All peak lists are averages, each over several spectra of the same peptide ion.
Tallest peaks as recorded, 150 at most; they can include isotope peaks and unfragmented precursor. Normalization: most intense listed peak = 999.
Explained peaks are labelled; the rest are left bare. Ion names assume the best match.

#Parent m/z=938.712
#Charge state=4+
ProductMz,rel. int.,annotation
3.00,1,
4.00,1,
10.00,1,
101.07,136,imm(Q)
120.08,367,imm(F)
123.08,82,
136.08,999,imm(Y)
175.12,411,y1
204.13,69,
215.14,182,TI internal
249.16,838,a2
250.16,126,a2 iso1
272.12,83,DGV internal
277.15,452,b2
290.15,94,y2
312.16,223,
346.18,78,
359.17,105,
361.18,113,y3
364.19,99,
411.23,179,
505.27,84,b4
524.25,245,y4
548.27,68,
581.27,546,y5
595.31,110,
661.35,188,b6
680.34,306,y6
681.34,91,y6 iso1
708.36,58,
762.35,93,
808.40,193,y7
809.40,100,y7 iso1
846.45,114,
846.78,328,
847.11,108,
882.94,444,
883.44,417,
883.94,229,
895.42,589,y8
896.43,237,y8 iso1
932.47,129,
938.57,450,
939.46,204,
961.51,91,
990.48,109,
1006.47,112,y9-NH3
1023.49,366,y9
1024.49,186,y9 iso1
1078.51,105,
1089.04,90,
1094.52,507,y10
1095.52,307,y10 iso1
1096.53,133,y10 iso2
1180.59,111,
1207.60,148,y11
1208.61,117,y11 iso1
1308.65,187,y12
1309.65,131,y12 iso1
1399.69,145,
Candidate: YLLDGVIALVDAVHADEQMN[Deamidated]QFTIAQSQVGYADR
Match confidence: likely
Not ruled out: YLLDGVIALVDAVHADEQ[Deamidated]MNQFTIAQSQVGYADR [long shot]
From protein: Zinc chaperone YjiA (yjiA, P24203)
Position in protein: 121-154
Protein's organism: Escherichia coli

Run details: Species of origin: Escherichia coli. Fragmented using HCD.